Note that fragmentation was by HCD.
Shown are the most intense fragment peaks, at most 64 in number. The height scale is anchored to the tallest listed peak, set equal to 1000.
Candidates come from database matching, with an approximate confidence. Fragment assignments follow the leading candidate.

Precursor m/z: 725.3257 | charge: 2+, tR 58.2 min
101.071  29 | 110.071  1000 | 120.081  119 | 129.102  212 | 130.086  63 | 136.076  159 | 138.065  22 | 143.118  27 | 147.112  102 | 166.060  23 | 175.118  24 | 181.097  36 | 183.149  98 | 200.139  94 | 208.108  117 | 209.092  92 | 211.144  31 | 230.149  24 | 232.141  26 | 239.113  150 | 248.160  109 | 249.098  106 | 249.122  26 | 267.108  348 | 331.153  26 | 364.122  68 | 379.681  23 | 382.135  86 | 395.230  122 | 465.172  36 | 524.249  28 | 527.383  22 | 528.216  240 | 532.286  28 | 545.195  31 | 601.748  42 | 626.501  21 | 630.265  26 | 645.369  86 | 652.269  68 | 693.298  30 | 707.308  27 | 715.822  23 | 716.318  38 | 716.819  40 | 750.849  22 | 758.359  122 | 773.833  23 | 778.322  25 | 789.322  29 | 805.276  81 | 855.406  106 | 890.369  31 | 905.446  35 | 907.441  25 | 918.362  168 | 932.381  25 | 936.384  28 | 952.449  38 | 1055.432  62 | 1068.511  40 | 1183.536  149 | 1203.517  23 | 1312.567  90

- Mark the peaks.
  y1 (147.112), y2 (248.160), y3 (395.230), y4 (532.286), y5 (645.369), y7 (905.446), y8 (1068.511), y9 (1183.536), y10 (1312.567), b2 (267.108), b3 (382.135), b4 (545.195), b6 (805.276), b7 (918.362), b8 (1055.432), b8++ (528.216), b9++ (601.748), b10++ (652.269), y1-H2O (129.102), y1-NH3 (130.086), y2-H2O (230.149), b2-H2O (249.098), b3-H2O (364.122), a2 (239.113), a7 (890.369), prec-H2O++ (716.318), prec-NH3++ (716.819), internal-FT (249.122), imm H (110.071), imm F (120.081), imm Y (136.076)

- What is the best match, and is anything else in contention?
  1. HEDYMELHFTK: 0.99